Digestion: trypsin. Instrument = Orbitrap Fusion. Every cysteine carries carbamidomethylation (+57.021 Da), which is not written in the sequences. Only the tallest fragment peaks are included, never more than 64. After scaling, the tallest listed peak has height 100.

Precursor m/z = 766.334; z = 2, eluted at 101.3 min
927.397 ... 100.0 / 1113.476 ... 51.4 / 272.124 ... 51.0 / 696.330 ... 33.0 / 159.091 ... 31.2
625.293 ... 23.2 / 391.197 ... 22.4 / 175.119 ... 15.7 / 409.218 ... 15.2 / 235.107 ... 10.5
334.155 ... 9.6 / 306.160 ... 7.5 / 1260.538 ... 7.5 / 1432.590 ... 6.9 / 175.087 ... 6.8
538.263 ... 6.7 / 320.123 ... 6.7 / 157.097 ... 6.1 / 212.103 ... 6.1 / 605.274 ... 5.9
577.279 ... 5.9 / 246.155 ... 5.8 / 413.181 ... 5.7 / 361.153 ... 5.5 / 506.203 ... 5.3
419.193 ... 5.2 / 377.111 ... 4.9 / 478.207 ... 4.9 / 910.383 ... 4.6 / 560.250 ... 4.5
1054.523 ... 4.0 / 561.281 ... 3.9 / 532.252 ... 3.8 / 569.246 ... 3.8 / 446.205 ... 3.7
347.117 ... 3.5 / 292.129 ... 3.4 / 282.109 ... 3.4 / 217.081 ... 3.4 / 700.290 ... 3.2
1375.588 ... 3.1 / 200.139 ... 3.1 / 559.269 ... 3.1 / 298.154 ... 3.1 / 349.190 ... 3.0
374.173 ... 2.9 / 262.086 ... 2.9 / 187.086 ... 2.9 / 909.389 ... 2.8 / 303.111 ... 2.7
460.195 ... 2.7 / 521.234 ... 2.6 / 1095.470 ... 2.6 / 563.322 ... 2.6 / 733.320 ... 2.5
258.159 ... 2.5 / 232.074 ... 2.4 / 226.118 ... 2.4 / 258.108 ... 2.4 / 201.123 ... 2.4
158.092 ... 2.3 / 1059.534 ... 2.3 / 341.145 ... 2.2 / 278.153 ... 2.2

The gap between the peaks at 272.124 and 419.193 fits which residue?
A difference of 147.069 is observed; it matches phenylalanine (F), residue mass 147.068.

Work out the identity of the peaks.
b2	157.097
y1-17	158.092
Imm-W	159.091
y1	175.119
int. SE	217.081
int. CA	232.074
int. YA	235.107
y2	246.155
b3	272.124
int. CAA	303.111
int. FW-28	306.160
int. GDF	320.123
int. FW	334.155
int. WC	347.117
a4	391.197
y3	409.218
b4	419.193
int. GDFW	506.203
y4-17	521.234
y4	538.263
a5	577.279
b5	605.274
y5	625.293
y6	696.330
y8-18	909.389
y8	927.397
y9-18	1095.470
y9	1113.476
y10	1260.538
y12	1432.590

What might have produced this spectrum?
1. VGDFWCAASEYAR	99%

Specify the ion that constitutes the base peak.
The ion observed at m/z 927.397 is y8. It represents the last 8 residues (CAASEYAR), charge 1+.